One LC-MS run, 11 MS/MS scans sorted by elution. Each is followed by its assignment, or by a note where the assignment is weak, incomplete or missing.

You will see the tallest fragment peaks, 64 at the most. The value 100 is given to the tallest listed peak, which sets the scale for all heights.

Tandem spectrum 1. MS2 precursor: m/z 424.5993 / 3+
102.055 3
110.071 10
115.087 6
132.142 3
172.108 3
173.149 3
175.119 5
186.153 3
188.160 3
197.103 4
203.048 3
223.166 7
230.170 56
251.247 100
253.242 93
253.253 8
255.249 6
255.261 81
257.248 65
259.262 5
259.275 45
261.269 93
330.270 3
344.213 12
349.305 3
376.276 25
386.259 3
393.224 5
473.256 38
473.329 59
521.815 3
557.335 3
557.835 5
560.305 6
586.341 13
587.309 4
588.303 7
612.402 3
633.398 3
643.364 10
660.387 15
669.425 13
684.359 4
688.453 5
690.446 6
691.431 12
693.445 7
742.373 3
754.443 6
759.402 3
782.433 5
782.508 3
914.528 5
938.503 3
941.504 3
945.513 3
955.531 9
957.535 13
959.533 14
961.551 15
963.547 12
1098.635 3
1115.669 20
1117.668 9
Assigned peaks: y1 +K[TMT6plex] (376.28), y2 +P (473.33), b1 +[TMT6plex]-N (344.21), b2 +E (473.26), b3 +L (586.34), b4 +G (643.36), y3-NH3 (612.40), y4-NH3 (669.43), y5-NH3 (782.51), b5-NH3 (782.43), imm(E) (102.06), intact tag (230.17)
Rank 1: [TMT6plex]-NELGRPK[TMT6plex] (good)
Elemental formula: C50[13C]8H100N14[15N]2O15; Theoretical neutral mass: 1270.7763 Da; Matched intensity: 24%; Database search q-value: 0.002; Residues the ladder does not order: none

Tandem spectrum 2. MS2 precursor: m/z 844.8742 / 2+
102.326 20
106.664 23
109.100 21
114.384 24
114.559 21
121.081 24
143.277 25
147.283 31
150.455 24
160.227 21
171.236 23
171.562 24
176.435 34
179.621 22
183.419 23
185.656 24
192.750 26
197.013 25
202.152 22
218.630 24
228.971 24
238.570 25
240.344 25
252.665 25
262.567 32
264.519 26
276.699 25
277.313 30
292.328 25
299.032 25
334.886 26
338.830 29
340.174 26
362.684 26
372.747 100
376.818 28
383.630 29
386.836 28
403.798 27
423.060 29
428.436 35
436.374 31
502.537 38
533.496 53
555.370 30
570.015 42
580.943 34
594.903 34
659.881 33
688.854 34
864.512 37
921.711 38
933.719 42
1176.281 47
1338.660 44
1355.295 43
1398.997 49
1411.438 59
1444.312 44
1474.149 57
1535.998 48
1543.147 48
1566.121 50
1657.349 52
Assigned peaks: no assignments
Rank 1: unidentified

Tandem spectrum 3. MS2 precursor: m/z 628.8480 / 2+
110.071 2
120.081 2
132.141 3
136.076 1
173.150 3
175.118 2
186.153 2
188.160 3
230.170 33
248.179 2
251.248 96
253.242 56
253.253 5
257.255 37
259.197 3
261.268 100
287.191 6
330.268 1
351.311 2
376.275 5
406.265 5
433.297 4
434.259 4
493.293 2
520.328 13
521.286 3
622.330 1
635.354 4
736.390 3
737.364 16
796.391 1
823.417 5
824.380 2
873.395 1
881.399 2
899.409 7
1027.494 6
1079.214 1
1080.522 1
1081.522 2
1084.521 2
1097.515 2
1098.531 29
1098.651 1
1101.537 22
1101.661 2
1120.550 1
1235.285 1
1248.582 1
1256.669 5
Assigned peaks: y1 +K[TMT6plex] (376.28), y2 +G (433.30), y3 +S (520.33), y4 +D (635.35), b1 +[TMT6plex]-G (287.19), b2 +F (434.26), b3 +S (521.29), b5 +TD (737.36), a1 (259.20), a2 (406.27), a3 (493.29), imm(F) (120.08), intact tag (230.17)
Rank 1: [TMT6plex]-GFSTDSGK[TMT6plex] (good)
Elemental formula: C49[13C]8H91N11[15N]2O18; Theoretical neutral mass: 1255.6814 Da; Matched intensity: 20%; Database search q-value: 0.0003; Residues the ladder does not order: none

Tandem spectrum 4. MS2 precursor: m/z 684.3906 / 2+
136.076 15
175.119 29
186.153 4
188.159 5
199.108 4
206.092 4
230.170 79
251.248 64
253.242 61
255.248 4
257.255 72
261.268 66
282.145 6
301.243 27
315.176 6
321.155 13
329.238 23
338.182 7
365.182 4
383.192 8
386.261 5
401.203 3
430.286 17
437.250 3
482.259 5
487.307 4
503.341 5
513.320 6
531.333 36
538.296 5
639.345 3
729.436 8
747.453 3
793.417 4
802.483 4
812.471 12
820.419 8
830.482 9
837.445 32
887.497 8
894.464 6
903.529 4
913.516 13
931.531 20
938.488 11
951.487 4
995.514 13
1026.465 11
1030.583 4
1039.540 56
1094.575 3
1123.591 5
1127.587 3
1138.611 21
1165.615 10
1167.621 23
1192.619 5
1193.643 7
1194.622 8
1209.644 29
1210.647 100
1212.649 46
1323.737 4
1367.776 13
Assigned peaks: y1 +R (175.12), y2 +Y (338.18), y3 +V (437.25), y4 +T (538.30), y5 +T (639.35), y7 +PT (837.45), y8 +T (938.49), y9 +T (1039.54), b1 +[TMT6plex]-V (329.24), b2 +T (430.29), b3 +T (531.33), b5 +PT (729.44), b6 +T (830.48), b7 +T (931.53), y2-NH3 (321.16), y7-NH3 (820.42), b3-H2O (513.32), b6-H2O (812.47), b7-H2O (913.52), a1 (301.24), a3 (503.34), a6 (802.48), a7 (903.53), prec (1367.78), int(TTPT) (401.20), imm(Y) (136.08), intact tag (230.17)
Rank 1: [TMT6plex]-VTTPTTTVYR (firm)
Elemental formula: C58[13C]4H103N14[15N]O19; Theoretical neutral mass: 1366.7659 Da; Matched intensity: 42%; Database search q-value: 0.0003; Residues the ladder does not order: P4-T5

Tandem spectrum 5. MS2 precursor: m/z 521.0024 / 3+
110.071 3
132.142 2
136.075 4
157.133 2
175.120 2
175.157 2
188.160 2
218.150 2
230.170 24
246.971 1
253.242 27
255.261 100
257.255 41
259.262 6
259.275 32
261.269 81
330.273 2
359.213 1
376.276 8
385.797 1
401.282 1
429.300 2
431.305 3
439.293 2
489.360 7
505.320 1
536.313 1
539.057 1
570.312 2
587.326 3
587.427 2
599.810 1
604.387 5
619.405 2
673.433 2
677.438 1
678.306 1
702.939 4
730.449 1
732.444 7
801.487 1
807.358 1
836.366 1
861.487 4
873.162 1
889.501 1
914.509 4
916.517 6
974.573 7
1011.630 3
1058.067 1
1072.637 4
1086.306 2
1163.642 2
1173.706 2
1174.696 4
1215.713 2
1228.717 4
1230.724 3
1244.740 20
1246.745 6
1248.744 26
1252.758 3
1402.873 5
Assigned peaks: y1 +K[TMT6plex] (376.28), y2 +L (489.36), y3 +D (604.39), y4 +Q (732.44), y5 +E (861.49), y6 +L (974.57), b1 +[TMT6plex]-K[TMT6plex] (587.43), b5 (1072.64), intact tag (230.17)
Rank 1: [TMT6plex]-K[TMT6plex]LEQDLK[TMT6plex] (tentative); alternatively [TMT6plex]-K[TMT6plex]IEQDLK[TMT6plex] (tentative)

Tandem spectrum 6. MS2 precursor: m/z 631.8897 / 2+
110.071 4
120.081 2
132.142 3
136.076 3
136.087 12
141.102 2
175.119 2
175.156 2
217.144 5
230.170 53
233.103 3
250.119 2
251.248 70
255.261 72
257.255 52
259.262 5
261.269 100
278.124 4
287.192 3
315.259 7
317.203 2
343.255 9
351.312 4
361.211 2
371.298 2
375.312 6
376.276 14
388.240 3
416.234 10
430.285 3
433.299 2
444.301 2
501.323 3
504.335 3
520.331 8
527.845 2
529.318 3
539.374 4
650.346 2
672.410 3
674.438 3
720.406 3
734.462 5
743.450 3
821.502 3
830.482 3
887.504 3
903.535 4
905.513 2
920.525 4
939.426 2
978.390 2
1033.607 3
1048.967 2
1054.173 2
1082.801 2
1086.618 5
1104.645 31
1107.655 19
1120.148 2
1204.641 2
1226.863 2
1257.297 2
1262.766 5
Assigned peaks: y1 +K[TMT6plex] (376.28), y2 +G (433.30), y3 +S (520.33), y5 +TI (734.46), b1 +[TMT6plex]-G (287.19), b2 +E (416.23), b3 +I (529.32), b5 +TI (743.45), b6 +S (830.48), b7 +G (887.50), a2 (388.24), a3 (501.32), prec (1262.77), intact tag (230.17)
Rank 1: [TMT6plex]-GEITISGK[TMT6plex] (fair)

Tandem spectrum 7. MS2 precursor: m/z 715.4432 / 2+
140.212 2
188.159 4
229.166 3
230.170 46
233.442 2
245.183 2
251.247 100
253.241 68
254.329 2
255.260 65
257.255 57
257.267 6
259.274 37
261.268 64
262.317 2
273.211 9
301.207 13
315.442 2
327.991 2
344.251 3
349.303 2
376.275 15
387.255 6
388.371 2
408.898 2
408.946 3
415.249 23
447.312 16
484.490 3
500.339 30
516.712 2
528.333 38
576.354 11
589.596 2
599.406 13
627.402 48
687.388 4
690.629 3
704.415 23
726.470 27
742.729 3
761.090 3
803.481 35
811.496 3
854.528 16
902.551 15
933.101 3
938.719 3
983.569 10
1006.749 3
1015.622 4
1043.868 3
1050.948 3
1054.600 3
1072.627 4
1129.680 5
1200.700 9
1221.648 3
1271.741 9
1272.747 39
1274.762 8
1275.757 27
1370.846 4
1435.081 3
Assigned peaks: y1 +K[TMT6plex] (376.28), y2 +A (447.31), y3 +E (576.35), y4 +Q (704.42), y5 +V (803.48), y6 +V (902.55), y8 +NL (1129.68), b1 +[TMT6plex]-A (301.21), b2 +N (415.25), b3 +L (528.33), b4 +V (627.40), b5 +V (726.47), b6 +Q (854.53), b7 +E (983.57), b8 +A (1054.60), y4-NH3 (687.39), a1 (273.21), a2 (387.26), a3 (500.34), a4 (599.41), intact tag (230.17)
Rank 1: [TMT6plex]-ANLVVQEAK[TMT6plex] (firm)
Elemental formula: C58[13C]8H114N14[15N]2O18; Theoretical neutral mass: 1428.8706 Da; Matched intensity: 41%; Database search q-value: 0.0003; Residues the ladder does not order: none

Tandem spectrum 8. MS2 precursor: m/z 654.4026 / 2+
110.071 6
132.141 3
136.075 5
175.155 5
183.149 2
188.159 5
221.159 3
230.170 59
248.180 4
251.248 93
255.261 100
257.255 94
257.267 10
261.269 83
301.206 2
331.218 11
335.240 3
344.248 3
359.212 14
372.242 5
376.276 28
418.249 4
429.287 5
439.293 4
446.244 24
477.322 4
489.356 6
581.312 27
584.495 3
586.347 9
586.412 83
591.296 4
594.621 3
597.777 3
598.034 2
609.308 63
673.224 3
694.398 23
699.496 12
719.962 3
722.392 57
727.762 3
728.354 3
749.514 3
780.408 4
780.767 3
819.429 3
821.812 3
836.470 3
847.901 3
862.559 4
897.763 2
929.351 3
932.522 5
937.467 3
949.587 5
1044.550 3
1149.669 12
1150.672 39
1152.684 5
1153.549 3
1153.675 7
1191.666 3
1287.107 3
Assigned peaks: y1 +K[TMT6plex] (376.28), y2 +L (489.36), y3 +P (586.41), y4 +I (699.50), y5 +Y (862.56), y6 +S (949.59), b1 +[TMT6plex]-E (359.21), b2 +S (446.24), b3 +Y (609.31), b4 +I (722.39), b6 +PL (932.52), b3-H2O (591.30), a1 (331.22), a2 (418.25), a3 (581.31), a4 (694.40), imm(Y) (136.08), intact tag (230.17)
Rank 1: [TMT6plex]-ESYIPLK[TMT6plex] (good)
Elemental formula: C56[13C]8H104N10[15N]2O16; Theoretical neutral mass: 1306.7902 Da; Matched intensity: 43%; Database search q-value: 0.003; Residues the ladder does not order: none

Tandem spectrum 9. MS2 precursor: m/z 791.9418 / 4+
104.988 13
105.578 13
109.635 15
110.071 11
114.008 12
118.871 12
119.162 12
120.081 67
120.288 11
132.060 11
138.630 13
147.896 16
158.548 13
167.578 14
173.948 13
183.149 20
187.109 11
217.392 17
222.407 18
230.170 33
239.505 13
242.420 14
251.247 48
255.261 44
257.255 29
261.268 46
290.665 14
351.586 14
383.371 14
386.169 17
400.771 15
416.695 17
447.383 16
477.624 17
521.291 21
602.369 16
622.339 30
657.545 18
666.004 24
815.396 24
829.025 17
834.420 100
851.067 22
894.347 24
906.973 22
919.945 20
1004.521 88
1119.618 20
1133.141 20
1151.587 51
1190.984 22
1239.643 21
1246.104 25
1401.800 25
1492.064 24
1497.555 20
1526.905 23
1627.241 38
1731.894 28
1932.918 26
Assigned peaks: b2 +[TMT6plex]-YQ (521.29), b3 +T (622.34), b5 +PD (834.42), b7 +VA (1004.52), b8 +F (1151.59), imm(F) (120.08), intact tag (230.17)
Rank 1: [TMT6plex]-YQTPDVAFLENVGPLNIDESK[TMT6plex]K[TMT6plex] (tentative)

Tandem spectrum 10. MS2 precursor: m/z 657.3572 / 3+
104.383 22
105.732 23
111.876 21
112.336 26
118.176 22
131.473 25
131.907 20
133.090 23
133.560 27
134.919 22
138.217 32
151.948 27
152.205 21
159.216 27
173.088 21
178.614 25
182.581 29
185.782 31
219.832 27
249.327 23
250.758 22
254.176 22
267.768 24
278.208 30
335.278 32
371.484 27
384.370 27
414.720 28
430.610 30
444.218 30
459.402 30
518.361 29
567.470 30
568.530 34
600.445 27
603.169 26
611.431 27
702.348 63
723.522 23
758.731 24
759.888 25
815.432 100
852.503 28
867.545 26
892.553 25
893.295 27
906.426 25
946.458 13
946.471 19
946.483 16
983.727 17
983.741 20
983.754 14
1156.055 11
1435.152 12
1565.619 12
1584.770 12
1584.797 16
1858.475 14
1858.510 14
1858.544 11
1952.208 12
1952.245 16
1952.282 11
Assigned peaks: y5 (852.50), b4 (702.35), b5 +L (815.43), b6 +M (946.47)
Rank 1: [TMT6plex]-ELDDLMATLSEFK[TMT6plex] (tentative)

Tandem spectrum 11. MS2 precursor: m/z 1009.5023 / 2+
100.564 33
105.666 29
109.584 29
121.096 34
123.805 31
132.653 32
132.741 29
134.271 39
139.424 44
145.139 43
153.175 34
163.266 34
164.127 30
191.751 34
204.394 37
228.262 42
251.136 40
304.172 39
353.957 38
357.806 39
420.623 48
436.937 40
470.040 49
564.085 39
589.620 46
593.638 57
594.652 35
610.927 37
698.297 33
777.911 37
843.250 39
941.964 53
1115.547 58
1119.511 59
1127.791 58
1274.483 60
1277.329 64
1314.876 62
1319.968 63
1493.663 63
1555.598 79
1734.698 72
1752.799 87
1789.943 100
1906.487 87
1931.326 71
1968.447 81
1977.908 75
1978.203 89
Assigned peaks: no assignments
Rank 1: no confident match

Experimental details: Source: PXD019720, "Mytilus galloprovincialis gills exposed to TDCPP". The biological material was derived from Mytilus galloprovincialis. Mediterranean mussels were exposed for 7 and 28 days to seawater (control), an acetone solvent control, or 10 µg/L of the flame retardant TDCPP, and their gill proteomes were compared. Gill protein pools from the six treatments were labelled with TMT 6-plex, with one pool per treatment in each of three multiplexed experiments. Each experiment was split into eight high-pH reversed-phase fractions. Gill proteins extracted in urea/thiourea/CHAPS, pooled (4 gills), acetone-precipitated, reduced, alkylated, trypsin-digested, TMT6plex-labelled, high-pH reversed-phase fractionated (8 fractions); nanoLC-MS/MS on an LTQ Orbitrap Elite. The digest was prepared with trypsin. Acquisition instrument: LTQ Orbitrap Elite.